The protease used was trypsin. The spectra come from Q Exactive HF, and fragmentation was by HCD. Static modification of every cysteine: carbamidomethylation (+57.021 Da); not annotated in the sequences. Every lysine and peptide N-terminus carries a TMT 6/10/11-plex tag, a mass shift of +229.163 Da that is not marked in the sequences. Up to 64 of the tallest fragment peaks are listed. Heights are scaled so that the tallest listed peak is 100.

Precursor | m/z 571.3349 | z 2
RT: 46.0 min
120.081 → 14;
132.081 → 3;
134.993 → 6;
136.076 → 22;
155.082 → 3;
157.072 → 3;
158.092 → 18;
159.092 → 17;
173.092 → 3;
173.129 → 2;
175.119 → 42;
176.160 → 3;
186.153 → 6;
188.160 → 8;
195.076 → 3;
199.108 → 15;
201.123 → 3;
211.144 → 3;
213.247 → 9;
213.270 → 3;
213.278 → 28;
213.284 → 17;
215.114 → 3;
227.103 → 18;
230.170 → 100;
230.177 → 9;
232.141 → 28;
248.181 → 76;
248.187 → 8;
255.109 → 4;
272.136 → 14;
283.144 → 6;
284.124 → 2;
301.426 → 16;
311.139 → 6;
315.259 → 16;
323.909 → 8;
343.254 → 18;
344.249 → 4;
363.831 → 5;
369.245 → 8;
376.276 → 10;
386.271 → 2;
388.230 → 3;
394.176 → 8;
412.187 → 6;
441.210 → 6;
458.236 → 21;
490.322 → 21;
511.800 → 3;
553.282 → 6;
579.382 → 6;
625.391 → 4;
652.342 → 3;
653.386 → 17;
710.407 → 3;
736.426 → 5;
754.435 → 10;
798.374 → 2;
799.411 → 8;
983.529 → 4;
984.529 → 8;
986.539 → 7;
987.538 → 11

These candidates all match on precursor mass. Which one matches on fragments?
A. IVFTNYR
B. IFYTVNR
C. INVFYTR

B: IFYTVNR. Number of matched b and y ions: 4 for A, 8 for B and 3 for C.

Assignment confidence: 98%
Ions assigned:
120.08	imm F
136.08	imm Y
158.09	y1-NH3
175.12	y1
230.17	whole tag
272.14	y2-NH3
315.26	a1
343.25	b1
388.23	y3
394.18	int FYT-H2O
412.19	int FYT
490.32	b2
625.39	a3
652.34	y5
653.39	b3
736.43	b4-H2O
754.44	b4
799.41	y6